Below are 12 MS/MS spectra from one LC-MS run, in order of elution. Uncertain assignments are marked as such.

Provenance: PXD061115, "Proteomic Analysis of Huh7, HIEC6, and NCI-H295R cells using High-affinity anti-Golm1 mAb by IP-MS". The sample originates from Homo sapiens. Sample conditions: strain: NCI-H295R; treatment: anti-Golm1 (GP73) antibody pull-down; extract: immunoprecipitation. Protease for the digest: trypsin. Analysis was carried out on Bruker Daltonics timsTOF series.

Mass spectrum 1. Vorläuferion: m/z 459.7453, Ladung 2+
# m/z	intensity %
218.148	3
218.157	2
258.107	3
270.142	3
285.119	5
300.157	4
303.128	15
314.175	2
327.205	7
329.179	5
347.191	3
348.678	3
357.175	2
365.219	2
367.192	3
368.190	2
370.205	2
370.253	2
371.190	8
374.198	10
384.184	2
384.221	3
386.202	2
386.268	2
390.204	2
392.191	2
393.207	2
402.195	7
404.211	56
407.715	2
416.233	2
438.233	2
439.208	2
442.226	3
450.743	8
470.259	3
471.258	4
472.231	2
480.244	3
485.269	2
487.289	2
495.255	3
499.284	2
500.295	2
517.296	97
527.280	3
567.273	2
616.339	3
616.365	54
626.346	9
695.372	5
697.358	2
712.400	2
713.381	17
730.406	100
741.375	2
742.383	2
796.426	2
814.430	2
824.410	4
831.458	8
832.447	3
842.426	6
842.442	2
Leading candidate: STNVLGEAK
Est. probability: 0.99
Not ruled out: -
Elemental formula: C38H67N11O15 | Theoretical neutral mass: 917.4818 Da | Termini: one end was not made by the enzyme
Assignments:
| m/z | ion |
|---|---|
| 730.406 | y(7) |
| 517.296 | y(5) |
| 404.211 | y(4) |
| 616.365 | y(6) |
| 713.381 | y(7)-NH3 |
| 303.128 | b(3) |
| 450.743 | precursor-H2O²⁺ |
| 371.190 | internal-LGEA |
| 831.458 | y(8) |
| 402.195 | b(4) |
| 329.179 | y(3)-H2O |
| 285.119 | b(3)-H2O |
| 347.191 | y(3) |
| 258.107 | internal-GEA |
| 218.148 | y(2) |
| 384.221 | internal-NVLG |
| 416.233 | y(8)²⁺ |
| 384.184 | b(4)-H2O |
| 814.430 | y(8)-NH3 |
| 407.715 | y(8)-NH3²⁺ |
| 386.202 | y(4)-H2O |
| 499.284 | y(5)-H2O |
| 712.400 | y(7)-H2O |

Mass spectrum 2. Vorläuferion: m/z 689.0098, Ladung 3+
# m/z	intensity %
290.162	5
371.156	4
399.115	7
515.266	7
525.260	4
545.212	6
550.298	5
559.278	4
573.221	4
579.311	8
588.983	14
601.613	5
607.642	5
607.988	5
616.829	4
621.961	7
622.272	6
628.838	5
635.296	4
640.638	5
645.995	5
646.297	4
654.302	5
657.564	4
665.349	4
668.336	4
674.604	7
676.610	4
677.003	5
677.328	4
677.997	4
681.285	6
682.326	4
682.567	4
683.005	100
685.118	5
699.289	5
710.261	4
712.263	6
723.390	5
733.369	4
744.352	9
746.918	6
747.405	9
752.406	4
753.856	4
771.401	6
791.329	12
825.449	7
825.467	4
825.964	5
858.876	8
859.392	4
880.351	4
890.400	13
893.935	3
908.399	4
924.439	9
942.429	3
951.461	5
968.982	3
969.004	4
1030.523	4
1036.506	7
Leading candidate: EDGN[Deamidated]GVHVVKPGDTVNDIAK
Est. probability: 0.50
Not ruled out: -
Assignments:
| m/z | ion |
|---|---|
| 683.005 | precursor-H2O³⁺ |
| 890.400 | b(9)-H2O |
| 791.329 | b(8)-H2O |
| 744.352 | b(15)-H2O²⁺ |
| 924.439 | b(18)²⁺ |
| 579.311 | y(11)²⁺ |
| 1036.506 | b(10) |
| 515.266 | y(10)²⁺ |
| 399.115 | b(4)-H2O |
| 746.918 | y(14)²⁺ |
| 951.461 | b(19)-NH3²⁺ |
| 645.995 | y(19)³⁺ |
| 628.838 | y(12)²⁺ |
| 371.156 | internal-PGDT |
| 710.261 | b(7) |
| 908.399 | b(9) |
| 859.392 | b(17)-NH3²⁺ |
| 573.221 | b(6) |

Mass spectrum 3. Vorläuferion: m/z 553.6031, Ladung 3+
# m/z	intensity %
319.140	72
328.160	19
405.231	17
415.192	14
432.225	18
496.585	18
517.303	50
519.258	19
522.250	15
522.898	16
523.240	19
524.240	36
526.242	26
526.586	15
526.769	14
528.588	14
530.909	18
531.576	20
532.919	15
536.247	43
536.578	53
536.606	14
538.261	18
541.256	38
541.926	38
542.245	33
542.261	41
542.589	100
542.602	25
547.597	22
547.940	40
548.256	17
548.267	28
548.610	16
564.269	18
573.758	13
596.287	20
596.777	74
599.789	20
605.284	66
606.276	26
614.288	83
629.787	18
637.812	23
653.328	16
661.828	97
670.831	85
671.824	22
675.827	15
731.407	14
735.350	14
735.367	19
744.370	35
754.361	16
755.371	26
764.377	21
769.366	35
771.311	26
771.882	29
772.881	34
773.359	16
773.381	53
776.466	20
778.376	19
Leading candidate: NGFIQSLKDDPSVSK with an aluminium ion in place of three protons (+23.958 Da); the site is not settled
Est. probability: 0.40
Not ruled out: -
Assignments:
| m/z | ion |
|---|---|
| 661.828 | y(12)-H2O²⁺ |
| 670.831 | y(12)²⁺ |
| 614.288 | y(11)²⁺ |
| 319.140 | b(3) |
| 605.284 | y(11)-H2O²⁺ |
| 773.381 | y(14)²⁺+i |
| 517.303 | y(5) |
| 541.256 | y(10)-H2O²⁺ |
| 744.370 | y(13)²⁺ |
| 772.881 | y(14)²⁺ |
| 771.311 | y(7) |
| 547.597 | precursor-H2O³⁺ |
| 735.367 | y(13)-H2O²⁺ |
| 432.225 | b(4) |
| 496.585 | y(13)³⁺ |

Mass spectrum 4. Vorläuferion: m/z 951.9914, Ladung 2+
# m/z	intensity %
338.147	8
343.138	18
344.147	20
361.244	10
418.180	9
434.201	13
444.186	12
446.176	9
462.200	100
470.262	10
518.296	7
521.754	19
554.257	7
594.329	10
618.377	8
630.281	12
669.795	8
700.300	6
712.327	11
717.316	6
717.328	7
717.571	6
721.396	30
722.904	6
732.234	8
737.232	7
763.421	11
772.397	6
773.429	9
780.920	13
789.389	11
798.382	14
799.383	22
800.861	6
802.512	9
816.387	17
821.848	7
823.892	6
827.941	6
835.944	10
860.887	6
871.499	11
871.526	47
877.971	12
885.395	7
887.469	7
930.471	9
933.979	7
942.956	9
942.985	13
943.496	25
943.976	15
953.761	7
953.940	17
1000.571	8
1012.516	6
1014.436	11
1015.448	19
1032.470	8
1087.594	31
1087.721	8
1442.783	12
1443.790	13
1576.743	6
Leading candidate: MTQTPASVSEPVGGTVTIK
Est. probability: 0.99
Not ruled out: -
Elemental formula: C81H139N21O29S | Theoretical neutral mass: 1901.9768 Da | Termini: one end was not made by the enzyme
Assignments:
| m/z | ion |
|---|---|
| 462.200 | b(4) |
| 871.526 | y(9) |
| 1087.594 | y(11) |
| 721.396 | y(15)²⁺ |
| 943.496 | precursor-NH3²⁺ |
| 1015.448 | b(10)-NH3 |
| 343.138 | b(3)-H2O |
| 816.387 | b(8) |
| 798.382 | b(8)-H2O |
| 942.985 | precursor-H2O²⁺ |
| 444.186 | b(4)-H2O |
| 630.281 | b(6) |
| 877.971 | y(18)-NH3²⁺ |
| 763.421 | y(16)-NH3²⁺ |
| 1014.436 | b(10)-H2O |
| 835.944 | y(17)²⁺ |
| 361.244 | y(3) |
| 1000.571 | y(10) |
| 1032.470 | b(10) |
| 618.377 | y(6) |
| 717.328 | b(7) |
| 700.300 | b(7)-NH3 |

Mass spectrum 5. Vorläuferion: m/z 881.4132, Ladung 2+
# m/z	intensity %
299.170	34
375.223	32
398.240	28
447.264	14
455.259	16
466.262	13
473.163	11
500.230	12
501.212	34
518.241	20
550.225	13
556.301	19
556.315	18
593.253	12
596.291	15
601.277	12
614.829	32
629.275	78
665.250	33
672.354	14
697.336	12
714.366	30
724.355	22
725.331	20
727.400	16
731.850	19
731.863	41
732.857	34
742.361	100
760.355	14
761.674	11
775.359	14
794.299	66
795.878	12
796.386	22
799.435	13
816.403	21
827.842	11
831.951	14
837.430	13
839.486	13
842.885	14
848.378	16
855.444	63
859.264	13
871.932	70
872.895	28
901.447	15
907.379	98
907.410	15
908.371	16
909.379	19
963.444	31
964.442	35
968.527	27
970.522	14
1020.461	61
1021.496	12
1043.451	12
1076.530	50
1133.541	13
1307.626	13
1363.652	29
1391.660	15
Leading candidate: LEEEQIILEDQN[Deamidated]C[Carbamidomethyl]K
Est. probability: 0.50
Not ruled out: LEEEQIILEDQ[Deamidated]NC[Carbamidomethyl]K (confidence 0.45)
Localization is not certain.
Assignments (top candidate):
| m/z | ion |
|---|---|
| 742.361 | b(6) |
| 907.379 | y(7) |
| 629.275 | b(5) |
| 794.299 | y(6) |
| 855.444 | b(7) |
| 1020.461 | y(8) |
| 501.212 | b(4) |
| 665.250 | y(5) |
| 714.366 | a(6) |
| 872.895 | precursor-NH3²⁺ |
| 968.527 | b(8) |
| 724.355 | b(6)-H2O |
| 725.331 | b(6)-NH3 |
| 760.355 | y(12)²⁺ |
| 837.430 | b(7)-H2O |
| 550.225 | y(4) |
| 1133.541 | y(9) |
| 601.277 | a(5) |
| 500.230 | internal-EEQI |

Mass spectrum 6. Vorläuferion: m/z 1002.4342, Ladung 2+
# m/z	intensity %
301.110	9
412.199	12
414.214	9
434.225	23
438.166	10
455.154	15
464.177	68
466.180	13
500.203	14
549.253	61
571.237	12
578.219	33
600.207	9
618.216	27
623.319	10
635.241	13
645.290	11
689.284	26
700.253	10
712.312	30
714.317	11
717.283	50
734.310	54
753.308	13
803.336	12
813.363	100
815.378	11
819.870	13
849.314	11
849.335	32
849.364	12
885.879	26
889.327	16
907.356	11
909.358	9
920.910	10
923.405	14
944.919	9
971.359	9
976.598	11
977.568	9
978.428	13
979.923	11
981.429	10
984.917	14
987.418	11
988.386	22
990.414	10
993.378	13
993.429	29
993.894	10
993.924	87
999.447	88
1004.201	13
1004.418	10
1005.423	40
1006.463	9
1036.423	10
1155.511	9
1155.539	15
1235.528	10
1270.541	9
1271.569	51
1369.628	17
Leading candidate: YANDNGVDGVWTYDDATK
Est. probability: 0.99
Not ruled out: -
Elemental formula: C87H122N22O33 | Theoretical neutral mass: 2002.8545 Da | Termini: one end was not made by the enzyme
Assignments:
| m/z | ion |
|---|---|
| 813.363 | y(7) |
| 999.447 | y(8) |
| 993.924 | precursor-NH3²⁺ |
| 464.177 | b(4) |
| 549.253 | y(5) |
| 734.310 | b(7) |
| 717.283 | b(7)-NH3 |
| 1005.423 | b(10) |
| 578.219 | b(5) |
| 849.335 | b(8) |
| 712.312 | y(6) |
| 993.429 | precursor-H2O²⁺ |
| 618.216 | b(6)-NH3 |
| 434.225 | y(4) |
| 988.386 | b(10)-NH3 |
| 1369.628 | y(12) |
| 889.327 | b(9)-NH3 |
| 1155.539 | y(10) |
| 635.241 | b(6) |
| 987.418 | b(10)-H2O |
| 920.910 | y(17)²⁺ |
| 981.429 | y(8)-H2O |
| 1270.541 | y(11) |

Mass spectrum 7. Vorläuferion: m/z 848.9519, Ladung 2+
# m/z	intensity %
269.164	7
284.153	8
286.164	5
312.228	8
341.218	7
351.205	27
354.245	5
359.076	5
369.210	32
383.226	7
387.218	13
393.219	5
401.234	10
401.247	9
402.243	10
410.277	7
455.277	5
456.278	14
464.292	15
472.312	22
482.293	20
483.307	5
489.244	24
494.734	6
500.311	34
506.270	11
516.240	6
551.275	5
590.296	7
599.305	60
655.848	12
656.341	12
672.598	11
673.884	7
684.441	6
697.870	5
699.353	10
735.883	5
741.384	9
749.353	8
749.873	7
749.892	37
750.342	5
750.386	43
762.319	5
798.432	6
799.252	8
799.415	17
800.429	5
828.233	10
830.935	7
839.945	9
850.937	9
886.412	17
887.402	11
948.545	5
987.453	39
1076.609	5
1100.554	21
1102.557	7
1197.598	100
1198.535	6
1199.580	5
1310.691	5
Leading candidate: VVSTLPITHQDW[Dioxidation]LR
Est. probability: 0.85
Not ruled out: -
Elemental formula: C76H121N21O23 | Theoretical neutral mass: 1695.8944 Da
Assignments:
| m/z | ion |
|---|---|
| 1197.598 | y(9) |
| 599.305 | y(9)²⁺ |
| 987.453 | y(7) |
| 749.892 | y(12)²⁺ |
| 500.311 | b(5) |
| 369.210 | b(4)-H2O |
| 489.244 | y(3)-NH3 |
| 472.312 | a(5) |
| 1100.554 | y(8) |
| 482.293 | b(5)-H2O |
| 886.412 | y(6) |
| 799.415 | y(13)²⁺ |
| 387.218 | b(4) |
| 655.848 | y(10)²⁺ |
| 506.270 | y(3) |
| 741.384 | y(12)-NH3²⁺ |
| 839.945 | precursor-H2O²⁺ |
| 749.353 | y(5) |
| 590.296 | y(9)-H2O²⁺ |
| 948.545 | b(9) |
| 1076.609 | b(10) |
| 1310.691 | y(10) |
| 697.870 | y(11)-NH3²⁺ |

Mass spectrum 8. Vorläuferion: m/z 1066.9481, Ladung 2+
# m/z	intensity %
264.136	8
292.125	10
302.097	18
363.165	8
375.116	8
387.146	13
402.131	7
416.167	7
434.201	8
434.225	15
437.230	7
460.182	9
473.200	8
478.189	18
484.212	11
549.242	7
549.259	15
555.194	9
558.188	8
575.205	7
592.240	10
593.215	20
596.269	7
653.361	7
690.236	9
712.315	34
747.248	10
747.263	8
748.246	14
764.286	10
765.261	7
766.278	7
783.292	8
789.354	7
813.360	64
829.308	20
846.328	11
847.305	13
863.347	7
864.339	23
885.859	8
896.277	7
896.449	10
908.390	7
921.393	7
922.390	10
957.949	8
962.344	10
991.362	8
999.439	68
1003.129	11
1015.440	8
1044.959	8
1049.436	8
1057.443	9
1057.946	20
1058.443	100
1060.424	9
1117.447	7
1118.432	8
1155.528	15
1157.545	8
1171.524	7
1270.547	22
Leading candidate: QYAN[Deamidated]DNGVDGVWTYDDATK
Est. probability: 0.70
Not ruled out: QYANDN[Deamidated]GVDGVWTYDDATK (confidence 0.30)
Localization is not certain.
Assignments (top candidate):
| m/z | ion |
|---|---|
| 1058.443 | precursor-NH3²⁺ |
| 999.439 | y(8) |
| 813.360 | y(7) |
| 712.315 | y(6) |
| 1270.547 | y(11) |
| 593.215 | b(5) |
| 1057.946 | precursor-H2O²⁺ |
| 478.189 | b(4) |
| 302.097 | internal-AN[Deamidated]D |
| 434.225 | y(4) |
| 549.259 | y(5) |
| 1155.528 | y(10) |
| 846.328 | b(8)-NH3 |
| 292.125 | b(2) |
| 764.286 | b(7) |
| 690.236 | b(6)-NH3 |
| 460.182 | b(4)-H2O |
| 264.136 | a(2) |
| 747.263 | b(7)-NH3 |
| 885.859 | y(16)²⁺ |
| 363.165 | b(3) |
| 1117.447 | b(11)-NH3 |
| 575.205 | b(5)-H2O |
| 921.393 | y(17)²⁺ |
| 863.347 | b(8) |

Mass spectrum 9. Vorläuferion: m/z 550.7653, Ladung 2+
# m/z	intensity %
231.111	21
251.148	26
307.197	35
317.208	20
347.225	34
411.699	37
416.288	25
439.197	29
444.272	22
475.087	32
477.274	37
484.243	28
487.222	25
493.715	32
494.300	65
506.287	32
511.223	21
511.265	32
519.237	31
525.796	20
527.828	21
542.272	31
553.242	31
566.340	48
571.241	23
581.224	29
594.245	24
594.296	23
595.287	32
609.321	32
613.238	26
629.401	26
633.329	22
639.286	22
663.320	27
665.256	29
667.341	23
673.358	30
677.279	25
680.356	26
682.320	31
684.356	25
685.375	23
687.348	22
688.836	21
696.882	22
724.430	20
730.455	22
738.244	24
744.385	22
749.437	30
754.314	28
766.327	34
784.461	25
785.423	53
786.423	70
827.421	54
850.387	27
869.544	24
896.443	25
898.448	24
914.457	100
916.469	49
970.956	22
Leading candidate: YQEAFDISK
Est. probability: 0.35
Not ruled out: -
Assignments:
| m/z | ion |
|---|---|
| 347.225 | y(3) |
| 609.321 | y(5) |
| 754.314 | b(6) |
| 680.356 | y(6) |
| 639.286 | b(5) |

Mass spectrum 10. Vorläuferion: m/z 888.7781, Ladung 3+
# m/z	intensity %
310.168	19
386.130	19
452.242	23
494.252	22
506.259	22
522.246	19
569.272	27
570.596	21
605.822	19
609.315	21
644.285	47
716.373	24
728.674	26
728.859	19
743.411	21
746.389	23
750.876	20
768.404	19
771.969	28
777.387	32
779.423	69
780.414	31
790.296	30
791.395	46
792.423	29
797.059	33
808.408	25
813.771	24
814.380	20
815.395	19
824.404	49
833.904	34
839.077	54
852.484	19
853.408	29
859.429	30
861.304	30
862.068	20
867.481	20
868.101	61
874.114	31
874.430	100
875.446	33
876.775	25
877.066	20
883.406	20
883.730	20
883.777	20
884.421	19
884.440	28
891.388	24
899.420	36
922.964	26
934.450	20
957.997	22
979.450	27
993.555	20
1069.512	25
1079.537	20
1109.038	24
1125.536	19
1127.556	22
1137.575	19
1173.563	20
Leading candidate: TFTVTEKPEVIDASELTPAVTTYK plus an aluminium ion in place of three protons (+23.958 Da), site not determined
Est. probability: 0.30
Not ruled out: -
Assignments:
| m/z | ion |
|---|---|
| 779.423 | y(7) |
| 746.389 | y(14)-NH3²⁺ |
| 1127.556 | b(21)²⁺ |
| 494.252 | y(4)-H2O |
| 993.555 | y(9) |
| 934.450 | b(17)-H2O²⁺ |
| 884.421 | b(16)-NH3²⁺ |

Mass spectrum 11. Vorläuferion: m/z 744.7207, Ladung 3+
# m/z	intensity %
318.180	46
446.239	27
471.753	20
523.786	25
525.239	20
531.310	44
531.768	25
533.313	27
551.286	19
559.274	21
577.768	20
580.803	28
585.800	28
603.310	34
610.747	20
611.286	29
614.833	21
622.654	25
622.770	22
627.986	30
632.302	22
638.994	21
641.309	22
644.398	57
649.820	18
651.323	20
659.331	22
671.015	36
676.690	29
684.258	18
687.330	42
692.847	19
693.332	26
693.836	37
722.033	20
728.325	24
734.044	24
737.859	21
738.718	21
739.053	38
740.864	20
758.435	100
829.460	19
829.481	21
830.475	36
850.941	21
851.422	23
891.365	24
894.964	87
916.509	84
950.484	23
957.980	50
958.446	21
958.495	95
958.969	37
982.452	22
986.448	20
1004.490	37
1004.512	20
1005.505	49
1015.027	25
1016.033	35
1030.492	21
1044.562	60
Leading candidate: GFIQSLKDDPSQSANLLAEAK
Est. probability: 0.99
Not ruled out: -
Elemental formula: C97H158N26O34 | Theoretical neutral mass: 2231.1434 Da | Termini: one end was not made by the enzyme
Assignments:
| m/z | ion |
|---|---|
| 758.435 | y(7) |
| 916.509 | y(9) |
| 1044.562 | y(10) |
| 644.398 | y(6) |
| 957.980 | y(18)²⁺ |
| 318.180 | b(3) |
| 531.310 | y(5) |
| 739.053 | precursor-NH3³⁺ |
| 693.836 | b(13)-NH3²⁺ |
| 676.690 | y(19)³⁺ |
| 585.800 | b(11)-H2O²⁺ |
| 446.239 | b(4) |
| 693.332 | b(13)-H2O²⁺ |
| 851.422 | b(16)²⁺ |
| 638.994 | y(18)³⁺ |
| 737.859 | b(14)²⁺ |
| 614.833 | y(12)²⁺ |
| 738.718 | precursor-H2O³⁺ |
| 829.481 | y(8) |
| 1004.512 | b(9) |
| 551.286 | b(10)²⁺ |
| 649.820 | b(12)-H2O²⁺ |

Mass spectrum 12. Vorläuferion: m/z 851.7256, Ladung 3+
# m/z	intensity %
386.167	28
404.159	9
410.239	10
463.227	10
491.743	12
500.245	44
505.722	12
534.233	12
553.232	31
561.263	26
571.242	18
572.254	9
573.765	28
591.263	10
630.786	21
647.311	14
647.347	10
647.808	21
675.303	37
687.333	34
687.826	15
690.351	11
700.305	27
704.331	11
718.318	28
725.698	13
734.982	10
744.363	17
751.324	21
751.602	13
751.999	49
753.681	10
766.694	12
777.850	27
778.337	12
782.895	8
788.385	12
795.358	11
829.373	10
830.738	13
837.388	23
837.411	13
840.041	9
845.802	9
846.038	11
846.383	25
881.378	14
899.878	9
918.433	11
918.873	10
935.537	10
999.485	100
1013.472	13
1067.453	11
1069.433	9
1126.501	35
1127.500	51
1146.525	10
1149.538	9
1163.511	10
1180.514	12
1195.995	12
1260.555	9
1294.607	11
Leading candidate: EQQNAFYE[Carbamidomethyl]ILNM[Oxidation]PNLNEEQR
Est. probability: 0.90
Not ruled out: -
Elemental formula: C108H165N31O39S | Theoretical neutral mass: 2552.1602 Da
Assignments:
| m/z | ion |
|---|---|
| 999.485 | y(8) |
| 500.245 | y(8)²⁺ |
| 675.303 | y(5) |
| 687.333 | y(11)²⁺ |
| 553.232 | b(5)-H2O |
| 718.318 | b(6) |
| 573.765 | y(9)²⁺ |
| 386.167 | b(3) |
| 700.305 | b(6)-H2O |
| 561.263 | y(4) |
| 630.786 | y(10)²⁺ |
| 571.242 | b(5) |
| 881.378 | b(7) |
| 491.743 | y(8)-NH3²⁺ |
| 1180.514 | b(9) |
| 788.385 | y(6) |
| 846.038 | precursor-NH3³⁺ |
| 1067.453 | b(8) |
| 918.433 | y(14)²⁺ |
| 1163.511 | b(9)-NH3 |
| 1146.525 | y(9) |
| 1260.555 | y(10) |